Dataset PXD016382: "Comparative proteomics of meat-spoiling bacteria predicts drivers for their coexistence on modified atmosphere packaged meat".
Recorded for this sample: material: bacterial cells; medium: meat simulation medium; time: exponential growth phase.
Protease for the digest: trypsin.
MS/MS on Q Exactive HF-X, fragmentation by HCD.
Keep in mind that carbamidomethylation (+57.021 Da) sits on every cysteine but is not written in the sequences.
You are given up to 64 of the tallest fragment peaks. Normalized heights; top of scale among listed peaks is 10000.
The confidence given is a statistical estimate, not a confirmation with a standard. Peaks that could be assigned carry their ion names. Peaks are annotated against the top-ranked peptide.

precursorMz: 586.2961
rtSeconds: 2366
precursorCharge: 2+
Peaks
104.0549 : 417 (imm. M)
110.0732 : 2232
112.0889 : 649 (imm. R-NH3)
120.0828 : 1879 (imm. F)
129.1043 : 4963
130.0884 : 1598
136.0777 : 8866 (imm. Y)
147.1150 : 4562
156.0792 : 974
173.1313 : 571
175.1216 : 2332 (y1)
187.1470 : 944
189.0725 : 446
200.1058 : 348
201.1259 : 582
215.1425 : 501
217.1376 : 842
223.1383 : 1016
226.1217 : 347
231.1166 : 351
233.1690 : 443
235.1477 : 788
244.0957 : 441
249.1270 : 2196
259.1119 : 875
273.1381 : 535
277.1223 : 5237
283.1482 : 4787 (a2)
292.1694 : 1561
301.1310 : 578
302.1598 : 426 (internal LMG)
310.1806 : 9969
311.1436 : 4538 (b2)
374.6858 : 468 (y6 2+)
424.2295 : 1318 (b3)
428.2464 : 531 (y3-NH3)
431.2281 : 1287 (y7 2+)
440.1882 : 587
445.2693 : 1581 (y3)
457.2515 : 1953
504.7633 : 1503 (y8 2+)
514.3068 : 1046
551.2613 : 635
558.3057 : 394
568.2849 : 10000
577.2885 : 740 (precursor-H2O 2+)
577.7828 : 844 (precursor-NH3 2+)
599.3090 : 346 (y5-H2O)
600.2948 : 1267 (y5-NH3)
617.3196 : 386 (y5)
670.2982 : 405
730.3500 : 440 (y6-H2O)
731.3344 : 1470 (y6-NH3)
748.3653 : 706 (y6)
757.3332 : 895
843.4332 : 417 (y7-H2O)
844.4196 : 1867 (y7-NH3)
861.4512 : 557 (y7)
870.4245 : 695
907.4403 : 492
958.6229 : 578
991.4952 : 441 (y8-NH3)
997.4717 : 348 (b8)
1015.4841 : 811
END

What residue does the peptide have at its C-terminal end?
The residue is arginine (R).

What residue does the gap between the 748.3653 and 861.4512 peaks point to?
The peaks are 113.0859 apart, matching leucine or isoleucine (L/I) with residue mass 113.0841.

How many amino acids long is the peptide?
The peptide has 9 residues.

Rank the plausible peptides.
YFLMGDNRR (99%)

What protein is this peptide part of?
Signal peptidase I (lepB, A0A1D2KW30, Brochothrix thermosphacta), residues 132 to 140.